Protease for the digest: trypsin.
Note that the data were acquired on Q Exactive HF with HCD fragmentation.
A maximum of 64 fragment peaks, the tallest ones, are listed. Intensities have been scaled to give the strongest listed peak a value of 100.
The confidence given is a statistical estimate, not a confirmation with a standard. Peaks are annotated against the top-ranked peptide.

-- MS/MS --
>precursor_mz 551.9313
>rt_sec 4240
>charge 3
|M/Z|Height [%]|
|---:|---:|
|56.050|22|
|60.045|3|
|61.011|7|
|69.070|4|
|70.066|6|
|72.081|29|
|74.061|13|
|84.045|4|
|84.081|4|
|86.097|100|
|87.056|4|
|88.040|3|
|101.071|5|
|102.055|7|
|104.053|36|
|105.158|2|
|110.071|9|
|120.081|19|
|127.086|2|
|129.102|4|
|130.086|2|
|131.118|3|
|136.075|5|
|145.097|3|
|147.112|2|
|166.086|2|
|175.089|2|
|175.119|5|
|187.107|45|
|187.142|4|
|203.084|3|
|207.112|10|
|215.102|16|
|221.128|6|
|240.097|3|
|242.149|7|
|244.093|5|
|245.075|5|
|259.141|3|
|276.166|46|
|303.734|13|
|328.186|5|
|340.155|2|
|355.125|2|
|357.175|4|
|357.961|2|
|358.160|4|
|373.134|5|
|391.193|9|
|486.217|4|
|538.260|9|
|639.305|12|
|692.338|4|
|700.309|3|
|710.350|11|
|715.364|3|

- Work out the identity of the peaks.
    175.12 y1 +R
  276.17 y2 +T
  391.19 y3 +D
  538.26 y4 +F
  639.31 y5 +T
  710.35 y6 +A
  215.10 b2 +DV
  328.19 b3 +I
  700.31 b6 +QDE
  259.14 y2-NH3
  692.34 y6-H2O
  88.04 a1
  187.11 a2
  175.09 internal MA-CO
  203.08 internal MA
  242.15 internal IQ
  244.09 internal QD
  245.08 internal DE
  355.13 internal QDE-H2O
  357.18 internal IQD
  358.16 internal DEL
  373.13 internal QDE
  486.22 internal IQDE
  72.08 imm. V
  74.06 imm. T
  84.05 imm. E-H2O
  86.10 imm. L/I
  101.07 imm. Q
  102.06 imm. E
  104.05 imm. M
  120.08 imm. F

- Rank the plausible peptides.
  DVIQDELMATFDTR (0.99)

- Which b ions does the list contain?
  b2, b3 and b6.